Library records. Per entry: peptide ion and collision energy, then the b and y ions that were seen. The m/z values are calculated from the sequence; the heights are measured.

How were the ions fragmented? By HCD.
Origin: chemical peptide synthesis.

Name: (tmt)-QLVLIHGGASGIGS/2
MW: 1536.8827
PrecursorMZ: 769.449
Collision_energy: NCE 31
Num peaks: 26
276.155 10 y3+
333.177 20 y4+
358.229 90 b1+
420.209 30 y5+
471.313 100 b2+
495.819 180 b7++
524.329 450 b8++
548.267 20 y7+
559.848 619 b9++
570.381 210 b3+
603.364 340 b10++
605.289 90 y8+
631.875 999 b11++
683.465 420 b4+
688.417 669 b12++
716.927 390 b13++
742.348 210 y9+
796.549 549 b5+
855.432 40 y10+
933.608 190 b6+
968.516 30 y11+
990.630 40 b7+
1047.651 30 b8+
1067.584 20 y12+
1118.688 30 b9+
1180.668 20 y13+

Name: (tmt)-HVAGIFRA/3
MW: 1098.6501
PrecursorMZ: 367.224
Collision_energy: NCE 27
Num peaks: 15
184.118 84 b1++
233.652 89 b2++
246.156 10 y2+
253.658 10 y4++
269.171 49 b3++
297.682 30 b4++
367.221 999 y7++
393.224 138 y3+
466.298 123 b2+
506.309 49 y4+
537.335 15 b3+
563.330 492 y5+
594.356 49 b4+
634.367 271 y6+
733.436 10 y7+

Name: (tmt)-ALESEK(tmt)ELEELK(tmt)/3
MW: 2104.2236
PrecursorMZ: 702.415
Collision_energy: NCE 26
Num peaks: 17
301.207 190 b1+
376.276 340 y1+
489.360 200 y2+
543.334 300 b3+
558.837 230 b6++
618.402 450 y3+
623.358 689 b7++
673.918 480 y7++
679.900 430 b8++
744.422 989 b9++
747.445 330 y4+
759.409 250 b5+
781.956 739 y9++
808.943 999 b10++
860.529 240 y5+
865.485 190 b11++
903.019 450 y11++